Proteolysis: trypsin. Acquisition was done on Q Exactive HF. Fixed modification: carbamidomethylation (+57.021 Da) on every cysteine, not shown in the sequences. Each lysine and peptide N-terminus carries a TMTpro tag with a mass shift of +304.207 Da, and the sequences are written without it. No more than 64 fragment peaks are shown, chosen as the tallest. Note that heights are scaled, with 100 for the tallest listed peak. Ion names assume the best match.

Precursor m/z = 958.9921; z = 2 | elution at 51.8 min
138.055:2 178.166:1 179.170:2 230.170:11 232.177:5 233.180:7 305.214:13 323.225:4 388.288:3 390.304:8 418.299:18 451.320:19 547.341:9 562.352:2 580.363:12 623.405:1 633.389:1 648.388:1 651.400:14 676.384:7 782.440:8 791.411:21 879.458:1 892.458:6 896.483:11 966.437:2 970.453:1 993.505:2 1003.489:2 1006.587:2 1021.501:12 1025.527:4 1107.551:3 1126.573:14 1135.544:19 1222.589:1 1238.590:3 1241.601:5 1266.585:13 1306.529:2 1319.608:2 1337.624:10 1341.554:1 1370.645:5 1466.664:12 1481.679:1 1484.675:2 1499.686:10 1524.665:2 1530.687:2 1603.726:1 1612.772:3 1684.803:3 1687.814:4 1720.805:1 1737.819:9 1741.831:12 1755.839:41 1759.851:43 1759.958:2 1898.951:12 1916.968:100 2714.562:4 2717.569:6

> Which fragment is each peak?
intact tag = 305.214, a1 = 390.304, b1 = 418.299, y1 = 451.320, b2 = 547.341, y2-H2O = 562.352, y2 = 580.363, y3-H2O = 633.389, a3 = 648.388, y3 = 651.400, b3 = 676.384, y4 = 782.440, b4 = 791.411, y5-NH3 = 879.458, b5 = 892.458, y5 = 896.483, a6 = 993.505, b6-H2O = 1003.489, b6 = 1021.501, y6 = 1025.527, a7 = 1107.551, y7 = 1126.573, b7 = 1135.544, a8 = 1238.590, y8 = 1241.601, b8 = 1266.585, b9-H2O = 1319.608, b9 = 1337.624, y9 = 1370.645, b10 = 1466.664, y10-H2O = 1481.679, y10 = 1499.686, precursor = 1916.968

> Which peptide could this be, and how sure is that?
IEEDTENMAEK
Certainty: almost certain
Not ruled out: none